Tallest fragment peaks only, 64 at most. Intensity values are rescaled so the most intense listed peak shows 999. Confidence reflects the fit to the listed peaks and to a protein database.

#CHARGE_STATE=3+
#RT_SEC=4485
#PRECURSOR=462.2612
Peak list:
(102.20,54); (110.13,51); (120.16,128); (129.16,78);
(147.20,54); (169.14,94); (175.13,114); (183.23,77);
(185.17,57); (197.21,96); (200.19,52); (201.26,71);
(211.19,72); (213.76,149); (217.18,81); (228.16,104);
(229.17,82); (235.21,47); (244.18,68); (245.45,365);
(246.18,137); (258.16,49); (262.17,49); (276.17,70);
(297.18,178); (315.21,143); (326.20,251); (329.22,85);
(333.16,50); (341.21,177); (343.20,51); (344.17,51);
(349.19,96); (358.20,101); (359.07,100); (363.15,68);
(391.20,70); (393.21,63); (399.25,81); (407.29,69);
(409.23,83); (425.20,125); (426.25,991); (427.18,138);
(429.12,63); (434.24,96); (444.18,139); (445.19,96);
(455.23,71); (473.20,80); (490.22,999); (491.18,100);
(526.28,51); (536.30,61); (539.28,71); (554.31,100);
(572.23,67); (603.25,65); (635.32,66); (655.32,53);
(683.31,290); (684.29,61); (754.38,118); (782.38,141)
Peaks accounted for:
y(1) +R: 175.13
y(2) +A: 246.18
y(3) +M(+15.99): 393.21
y(3)++: 197.21
y(4) +P: 490.22
y(4)++: 245.45
y(5) +I: 603.25
b(3) +FPL: 358.20
b(4) +P: 455.23
b(5) +V: 554.31
b(6) +E: 683.31
b(7) +V: 782.38
y(4)-NH3: 473.20
b(5)-H2O: 536.30
b(6)-H2O++: 333.16
a(2): 217.18
a(5): 526.28
y(2)-H2O or b(4)++: 228.16
immonium F: 120.16
y(4) M+1: 491.18
b(6) M+1: 684.29
ID: FPLPVEVIPM(+15.99)AR (secure, 99%)
PTMs: oxidation on M10
Formula: C65H105N15O16S
Monoisotopic mass: 1383.7584 Da
Precursor mass error: +2.4 ppm
Intensity explained: 41%
Bonds covered: 9 of 11
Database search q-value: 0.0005
Order taken from the database: F1-L3

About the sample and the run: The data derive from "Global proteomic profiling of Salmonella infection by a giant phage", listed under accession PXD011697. Taxonomy: Salmonella phage SPN3US. Protease used: trypsin. Spectra were acquired on Orbitrap Fusion Lumos. Fragments were measured at unit resolution, so match them within 0.5 m/z.